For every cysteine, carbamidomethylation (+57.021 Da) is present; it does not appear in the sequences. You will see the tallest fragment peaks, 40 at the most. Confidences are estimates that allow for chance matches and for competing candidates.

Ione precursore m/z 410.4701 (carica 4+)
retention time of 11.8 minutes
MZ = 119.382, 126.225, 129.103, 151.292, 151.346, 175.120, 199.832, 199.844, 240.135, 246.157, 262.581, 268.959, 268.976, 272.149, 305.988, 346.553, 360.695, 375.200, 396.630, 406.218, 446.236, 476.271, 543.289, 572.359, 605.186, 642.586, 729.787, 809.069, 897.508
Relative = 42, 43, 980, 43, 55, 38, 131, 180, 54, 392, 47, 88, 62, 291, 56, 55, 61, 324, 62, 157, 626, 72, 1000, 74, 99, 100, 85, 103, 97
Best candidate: EKKNEHTTKPAEAR [very likely, 90%]
Cleavages seen: 5 of 13 | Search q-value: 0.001 | Source protein: Protein GrpE (grpE, A0A0B7GTD2) | Location: 5-18 | Precursor neutral mass: 1637.851 Da
Matched peaks: 175.120 is y(1) +R; 246.157 is y(2) +A; 375.200 is y(3) +E; 446.236 is y(4) +A; 543.289 is y(5) +P; 272.149 is y(5)++; 240.135 is b(2)-H2O; 406.218 is prec-NH3++++

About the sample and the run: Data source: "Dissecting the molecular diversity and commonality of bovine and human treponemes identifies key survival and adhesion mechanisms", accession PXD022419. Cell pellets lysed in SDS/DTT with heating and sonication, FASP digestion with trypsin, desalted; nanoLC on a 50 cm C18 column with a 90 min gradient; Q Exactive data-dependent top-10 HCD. For digestion, trypsin was used. Instrument = Q Exactive.